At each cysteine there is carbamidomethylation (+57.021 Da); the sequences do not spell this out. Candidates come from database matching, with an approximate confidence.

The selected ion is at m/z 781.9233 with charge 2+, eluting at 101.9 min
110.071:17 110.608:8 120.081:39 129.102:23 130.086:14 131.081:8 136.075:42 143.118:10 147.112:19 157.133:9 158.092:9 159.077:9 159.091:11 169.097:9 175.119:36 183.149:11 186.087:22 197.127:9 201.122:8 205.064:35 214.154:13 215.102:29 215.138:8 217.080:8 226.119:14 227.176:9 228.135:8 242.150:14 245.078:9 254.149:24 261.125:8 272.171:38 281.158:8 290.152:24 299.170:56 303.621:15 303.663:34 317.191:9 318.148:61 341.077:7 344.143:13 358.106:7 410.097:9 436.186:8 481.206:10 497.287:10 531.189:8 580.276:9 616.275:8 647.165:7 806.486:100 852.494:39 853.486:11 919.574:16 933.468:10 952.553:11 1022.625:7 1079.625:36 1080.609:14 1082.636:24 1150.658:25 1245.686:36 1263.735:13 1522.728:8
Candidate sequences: {"M(ox)GIYYIPVLGPAPR": 0.99}
PTMs: oxidation on M1; Theoretical neutral mass: 1561.8327 Da; Bonds covered: 8 of 13; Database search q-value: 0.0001; Taxon: Homo sapiens; Order not fixed by the main ion series: M1-G2, P7-L9, G10-A12
Marked peaks: 136.075 is immonium Y | 158.092 is y(1)-NH3 | 175.119 is y(1) | 205.064 is b(2) | 226.119 is int. GPA | 254.149 is b(3)-CH4SO | 272.171 is y(2) | 290.152 is a(3) | 318.148 is b(3) | 481.206 is b(4) | 497.287 is y(5) | 580.276 is b(5)-CH4SO | 806.486 is y(8) | 919.574 is y(9) | 1082.636 is y(10) | 1245.686 is y(11)

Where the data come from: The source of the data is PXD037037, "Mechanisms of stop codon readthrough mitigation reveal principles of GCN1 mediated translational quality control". The study's record names Caenorhabditis elegans and Homo sapiens. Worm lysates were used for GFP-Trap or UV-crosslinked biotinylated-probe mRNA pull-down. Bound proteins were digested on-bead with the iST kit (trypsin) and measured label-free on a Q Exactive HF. Enzyme: trypsin. Spectra were acquired by HCD fragmentation; the instrument was Q Exactive HF.